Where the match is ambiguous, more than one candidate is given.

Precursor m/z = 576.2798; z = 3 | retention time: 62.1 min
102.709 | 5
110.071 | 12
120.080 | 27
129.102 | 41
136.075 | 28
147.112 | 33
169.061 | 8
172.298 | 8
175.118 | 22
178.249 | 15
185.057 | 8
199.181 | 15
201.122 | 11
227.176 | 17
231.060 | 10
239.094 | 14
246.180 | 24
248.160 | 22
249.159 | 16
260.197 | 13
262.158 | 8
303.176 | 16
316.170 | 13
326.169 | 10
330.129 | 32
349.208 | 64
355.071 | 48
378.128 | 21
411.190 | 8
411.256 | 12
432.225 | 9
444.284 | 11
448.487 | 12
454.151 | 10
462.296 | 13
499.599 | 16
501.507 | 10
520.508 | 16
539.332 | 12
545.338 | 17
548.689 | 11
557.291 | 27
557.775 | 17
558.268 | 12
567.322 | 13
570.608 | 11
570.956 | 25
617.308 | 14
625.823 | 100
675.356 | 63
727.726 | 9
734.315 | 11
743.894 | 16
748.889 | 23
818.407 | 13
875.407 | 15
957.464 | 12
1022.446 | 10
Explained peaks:
- 110.071: immonium H
- 120.080: immonium F
- 175.118: y1
- 231.060: b2
- 303.176: y2
- 378.128: b3
- 432.225: y3
- 557.291: y9^2+
- 570.608: parent-NH3^3+
- 617.308: y10-NH3^2+
- 625.823: y10^2+
- 675.356: y11^2+
- 748.889: y12^2+
- 957.464: y8
Call: DDFVHRPSNNLEQR
Conf.: very strong, 99%
Modified residues: none
Chemical formula: C72H111N25O25
Calculated mass: 1725.8183 Da
Bonds covered: 8 of 13

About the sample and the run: Experimental condition: organism: Saccharomyces cerevisiae. The proteins had been digested by trypsin. Fragmentation method: HCD.